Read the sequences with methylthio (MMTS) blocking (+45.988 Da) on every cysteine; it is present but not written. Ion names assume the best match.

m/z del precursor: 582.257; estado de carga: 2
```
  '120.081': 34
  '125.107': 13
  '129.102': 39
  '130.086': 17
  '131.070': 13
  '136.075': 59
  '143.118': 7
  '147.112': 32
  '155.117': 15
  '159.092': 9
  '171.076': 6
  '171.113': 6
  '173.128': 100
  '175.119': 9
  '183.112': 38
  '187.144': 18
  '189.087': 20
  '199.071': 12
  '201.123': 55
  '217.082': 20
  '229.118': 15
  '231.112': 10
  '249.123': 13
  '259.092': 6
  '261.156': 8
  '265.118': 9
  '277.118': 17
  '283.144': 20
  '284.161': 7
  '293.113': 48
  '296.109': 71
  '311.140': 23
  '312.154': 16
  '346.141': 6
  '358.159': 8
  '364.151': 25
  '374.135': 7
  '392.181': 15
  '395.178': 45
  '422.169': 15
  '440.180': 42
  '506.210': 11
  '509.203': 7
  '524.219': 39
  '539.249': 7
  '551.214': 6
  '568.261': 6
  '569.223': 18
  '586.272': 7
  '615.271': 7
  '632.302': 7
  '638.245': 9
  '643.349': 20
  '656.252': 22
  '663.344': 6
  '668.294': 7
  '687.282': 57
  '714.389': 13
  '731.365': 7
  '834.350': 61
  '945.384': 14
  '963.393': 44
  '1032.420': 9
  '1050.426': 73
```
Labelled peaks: 120.08 immonium F | 129.10 y1-18 | 130.09 y1-17 | 136.08 immonium Y | 147.11 y1 | 173.13 a2 | 183.11 b2-18 | 189.09 internal-SE-28 | 199.07 internal-SE-18 | 201.12 b2 | 217.08 internal-SE | 229.12 internal-EV | 249.12 internal-EF-28 | 265.12 internal-YE-28 | 277.12 internal-EF | 283.14 internal-FY-28 | 293.11 internal-YE | 296.11 y2 | 311.14 internal-FY | 312.15 b3-18 | 346.14 internal-SEF-18 | 364.15 internal-SEF | 392.18 internal-YEV | 395.18 y3 | 422.17 internal-EFY-18 | 440.18 internal-EFY | 506.21 y4-18 | 524.22 y4 | 539.25 internal-FYEV | 569.22 internal-EFYE | 687.28 y5 | 834.35 y6 | 945.38 y7-18 | 963.39 y7 | 1032.42 y8-18 | 1050.43 y8
Hits:
  LSEFYEVCK [99%]
Chemical formula: C52H78N10O16S2
Monoisotopic mass: 1162.5039 Da
Share of listed intensity explained: 81%
Bonds covered: 8 of 8
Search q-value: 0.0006
Species: Marchantia polymorpha
Observed mass: 1162.499 Da

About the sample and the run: The biological source of the sample is Marchantia polymorpha. Protease used: trypsin. Spectra from Orbitrap Exploris 480, fragmentation method HCD.